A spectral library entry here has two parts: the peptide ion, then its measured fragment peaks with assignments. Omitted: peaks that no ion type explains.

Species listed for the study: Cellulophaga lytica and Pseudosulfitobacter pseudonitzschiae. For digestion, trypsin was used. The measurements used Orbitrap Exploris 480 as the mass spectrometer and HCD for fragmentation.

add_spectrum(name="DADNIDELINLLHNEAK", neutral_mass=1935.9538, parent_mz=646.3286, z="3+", mass_to_charge=[129.102, 130.087, 147.113, 159.076, 187.071, 200.140, 201.123, 202.084, 217.082, 218.150, 228.134, 229.140, 230.077, 245.077, 284.087, 301.113, 302.098, 341.218, 343.160, 347.194, 358.161, 399.116, 416.141, 461.235, 469.754, 471.245, 478.274, 501.233, 512.200, 526.303, 529.224, 582.844, 598.295, 638.353, 638.855, 696.368, 704.875, 711.380, 761.417, 818.437, 824.465, 867.441, 875.949, 921.485, 938.507, 1051.586, 1164.672, 1293.717, 1408.747], height=[144, 71, 139, 1000, 552, 167, 42, 45, 64, 186, 600, 126, 261, 251, 51, 43, 229, 41, 68, 46, 343, 70, 195, 227, 91, 112, 47, 41, 45, 112, 98, 134, 417, 68, 69, 71, 462, 352, 176, 87, 192, 81, 175, 78, 665, 364, 101, 62, 108], label=["y1-H2O", "y1-NH3", "y1", "a2", "b2", "y2-H2O", "y2-NH3", "int(DN-CO)", "int(DE-CO)", "y2", "int(NI)", "int(NI)+i", "int(DN)", "int(DE)", "b3-H2O", "int(ADN)", "b3", "int(LIN)", "int(DNI)", "y3", "int(IDE)", "b4-NH3", "b4", "y4", "y8(2+)", "int(IDEL)", "int(NLLH)", "a5", "b5-NH3", "y9(2+)", "b5", "y10(2+)", "y5", "y11-H2O(2+)", "y11-NH3(2+)", "y12-NH3(2+)", "y12(2+)", "y6", "y13(2+)", "y14(2+)", "y7", "y15-NH3(2+)", "y15(2+)", "y8-NH3", "y8", "y9", "y10", "y11", "y12"])
Reliability: high, 99%

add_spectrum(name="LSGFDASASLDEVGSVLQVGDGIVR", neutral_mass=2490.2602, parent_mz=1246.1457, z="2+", mass_to_charge=[120.082, 175.119, 201.125, 444.292, 616.338, 715.408, 731.344, 818.357, 826.455, 843.482, 956.557, 1142.651, 1193.526, 1199.679, 1237.622, 1298.742, 1427.781, 1542.831, 1655.892, 1742.947, 1813.945, 1900.990], height=[203, 115, 110, 362, 754, 377, 166, 141, 110, 483, 351, 214, 173, 1000, 134, 407, 308, 362, 165, 284, 194, 125], label=["F immonium", "y1", "b2", "y4", "y6", "y7", "b8-H2O", "b9-H2O", "y8-NH3", "y8", "y9", "y11", "b12", "y12", "prec-NH3(2+)", "y13", "y14", "y15", "y16", "y17", "y18", "y19"])
Reliability: high, 99%